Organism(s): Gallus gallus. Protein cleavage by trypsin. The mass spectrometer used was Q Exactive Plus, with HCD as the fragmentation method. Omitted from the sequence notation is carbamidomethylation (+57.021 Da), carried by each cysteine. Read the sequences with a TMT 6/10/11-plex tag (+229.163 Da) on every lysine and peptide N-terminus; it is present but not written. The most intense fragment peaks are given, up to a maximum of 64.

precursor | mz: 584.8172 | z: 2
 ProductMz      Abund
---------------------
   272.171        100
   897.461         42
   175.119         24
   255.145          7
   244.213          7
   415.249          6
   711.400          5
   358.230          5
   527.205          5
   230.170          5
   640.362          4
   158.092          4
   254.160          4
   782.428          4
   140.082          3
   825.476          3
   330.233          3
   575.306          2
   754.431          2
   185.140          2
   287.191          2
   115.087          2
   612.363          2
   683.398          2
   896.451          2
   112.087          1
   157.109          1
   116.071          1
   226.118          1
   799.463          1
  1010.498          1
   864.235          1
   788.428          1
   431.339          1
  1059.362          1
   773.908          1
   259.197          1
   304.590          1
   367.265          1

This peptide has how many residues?
10 residues in total.

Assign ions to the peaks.
112.087  immonium R-NH3
157.109  y1-H2O
158.092  y1-NH3
175.119  y1
226.118  internal PQ
230.170  intact tag
254.160  y2-H2O
255.145  y2-NH3
259.197  a1
272.171  y2
287.191  b1
330.233  a2
358.230  b2
415.249  b3
612.363  a5
640.362  b5
711.400  b6
782.428  b7
897.461  b8

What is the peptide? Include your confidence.
- GAGPQAADPR (99%)